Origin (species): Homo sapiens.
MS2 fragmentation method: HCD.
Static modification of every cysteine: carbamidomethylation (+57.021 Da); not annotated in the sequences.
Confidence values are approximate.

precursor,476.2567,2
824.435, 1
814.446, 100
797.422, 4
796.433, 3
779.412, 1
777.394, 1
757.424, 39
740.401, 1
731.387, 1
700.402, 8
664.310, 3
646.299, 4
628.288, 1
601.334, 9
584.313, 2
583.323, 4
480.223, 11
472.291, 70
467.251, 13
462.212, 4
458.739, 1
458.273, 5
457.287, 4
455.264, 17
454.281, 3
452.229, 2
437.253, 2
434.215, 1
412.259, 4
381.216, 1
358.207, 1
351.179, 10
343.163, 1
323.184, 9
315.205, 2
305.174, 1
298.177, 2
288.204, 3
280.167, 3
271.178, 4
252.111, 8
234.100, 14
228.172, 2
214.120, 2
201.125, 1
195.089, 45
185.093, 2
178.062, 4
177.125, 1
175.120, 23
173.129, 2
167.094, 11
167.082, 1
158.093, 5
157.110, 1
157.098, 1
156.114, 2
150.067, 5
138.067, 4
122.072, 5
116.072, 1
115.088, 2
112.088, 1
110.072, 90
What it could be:
  HGGVEPSLR | 0.99
Modifications: none | Monoisotopic mass: 950.4934 Da | Precursor mass error: +5.7 ppm | Intensity explained: 91% | Source protein: TBC1 domain family member 25 (TBC1D25, Q3MII6) | Neutral mass: 950.499 Da
Annotation:
824.435, 1 = unknown
814.446, 100 = y8
797.422, 4 = y8-NH3
796.433, 3 = y8-H2O
779.412, 1 = unknown
777.394, 1 = b8
757.424, 39 = y7
740.401, 1 = y7-NH3
731.387, 1 = unknown
700.402, 8 = y6
664.310, 3 = b7
646.299, 4 = b7-H2O
628.288, 1 = unknown
601.334, 9 = y5
584.313, 2 = y5-NH3
583.323, 4 = y5-H2O
480.223, 11 = b5
472.291, 70 = y4
467.251, 13 = prec-H2O(2+)
462.212, 4 = b5-H2O
458.739, 1 = unknown
458.273, 5 = unknown
457.287, 4 = unknown
455.264, 17 = y4-NH3
454.281, 3 = y4-H2O
452.229, 2 = a5
437.253, 2 = unknown
434.215, 1 = unknown
412.259, 4 = unknown
381.216, 1 = unknown
358.207, 1 = y3-NH3
351.179, 10 = b4
343.163, 1 = internal GGVE
323.184, 9 = a4
315.205, 2 = unknown
305.174, 1 = unknown
298.177, 2 = internal PSL
288.204, 3 = y2
280.167, 3 = internal PSL-H2O
271.178, 4 = y2-NH3
252.111, 8 = b3
234.100, 14 = b3-H2O
228.172, 2 = unknown
214.120, 2 = internal GGV
201.125, 1 = internal SL
195.089, 45 = b2
185.093, 2 = internal PS
178.062, 4 = unknown
177.125, 1 = unknown
175.120, 23 = y1
173.129, 2 = internal SL-CO
167.094, 11 = a2
167.082, 1 = internal PS-H2O
158.093, 5 = y1-NH3
157.110, 1 = y1-H2O
157.098, 1 = internal GV
156.114, 2 = unknown
150.067, 5 = unknown
138.067, 4 = unknown
122.072, 5 = unknown
116.072, 1 = unknown
115.088, 2 = unknown
112.088, 1 = imm. R-NH3
110.072, 90 = imm. H